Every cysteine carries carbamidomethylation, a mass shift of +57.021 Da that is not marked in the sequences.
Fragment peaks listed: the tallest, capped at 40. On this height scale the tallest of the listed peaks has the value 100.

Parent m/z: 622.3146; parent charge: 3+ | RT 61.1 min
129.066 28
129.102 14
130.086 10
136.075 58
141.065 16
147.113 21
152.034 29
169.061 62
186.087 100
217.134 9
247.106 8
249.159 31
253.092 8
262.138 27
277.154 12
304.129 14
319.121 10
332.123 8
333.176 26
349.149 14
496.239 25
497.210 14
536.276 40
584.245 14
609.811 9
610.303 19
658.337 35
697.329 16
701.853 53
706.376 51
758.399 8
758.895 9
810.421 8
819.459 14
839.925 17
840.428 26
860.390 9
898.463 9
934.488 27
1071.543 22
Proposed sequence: GQYISPFHDIPIYADK at M+1 - 90%
PTMs: none
Chemical formula: C88H126N20O25
Source protein: Inorganic pyrophosphatase (PPA1, Q15181)
Protein's organism: Homo sapiens
Peaks accounted for:
129.102,y1-H2O
130.086,y1-NH3
136.075,imm Y
147.113,y1
169.061,b2-NH3
186.087,b2
249.159,internal YI-CO
253.092,internal HD
262.138,y2
277.154,internal YI
332.123,b3-NH3
333.176,y3
349.149,b3
496.239,y4
497.210,internal PFHD
536.276,y9²⁺
609.811,y10²⁺
658.337,y11²⁺
701.853,y12²⁺
706.376,y6
758.399,y13²⁺
758.895,y13²⁺ iso1
819.459,y7
839.925,y14²⁺
840.428,y14²⁺ iso1
934.488,y8
1071.543,y9

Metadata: The sample material stems from Homo sapiens. Conditions of this sample: strain: HCA2-hTert; material: primary fibroblasts; genotype: ATG7 knockout; treatment: heavy SILAC labeling (13C6 Arg, 13C6 Lys); time: 4 days of labeling; medium: SILAC MEM with 15% dialyzed FBS; setting: confluent quiescent culture. Proteolytic enzyme: trypsin. Peptide fragmentation: HCD.